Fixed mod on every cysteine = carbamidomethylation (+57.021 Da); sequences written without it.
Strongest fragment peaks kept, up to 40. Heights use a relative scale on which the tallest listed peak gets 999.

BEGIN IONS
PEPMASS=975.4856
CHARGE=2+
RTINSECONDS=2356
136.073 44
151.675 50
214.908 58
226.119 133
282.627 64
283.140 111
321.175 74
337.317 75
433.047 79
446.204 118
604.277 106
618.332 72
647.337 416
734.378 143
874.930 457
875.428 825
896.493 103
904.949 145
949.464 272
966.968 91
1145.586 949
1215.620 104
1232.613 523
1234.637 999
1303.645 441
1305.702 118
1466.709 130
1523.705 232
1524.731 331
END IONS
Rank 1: LSPQGYASPVSQSPQTSSK selected as M+1
Confidence in the match: probable, 90%
Modifications: none
Chemical formula: C83H133N23O31
Fragment matches:
321.175 → y3
647.337 → y6
734.378 → y7
949.464 → y9
1145.586 → y11
1232.613 → y12
1303.645 → y13
1466.709 → y14
1523.705 → y15
874.930 → y17++
1215.620 → b12
226.119 → int PQ
283.140 → int PQG
446.204 → int PQGY
604.277 → int PQGYAS
136.073 → imm(Y)
875.428 → y17++ iso1

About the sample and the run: This sample is of Homo sapiens origin. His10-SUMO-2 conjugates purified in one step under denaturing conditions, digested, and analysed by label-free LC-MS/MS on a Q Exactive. Experimental condition: strain: U2OS; treatment: untreated; time: 0 h; extract: His10-SUMO-2 conjugate purification (denaturing). The digesting enzyme was trypsin. Fragmentation used: HCD.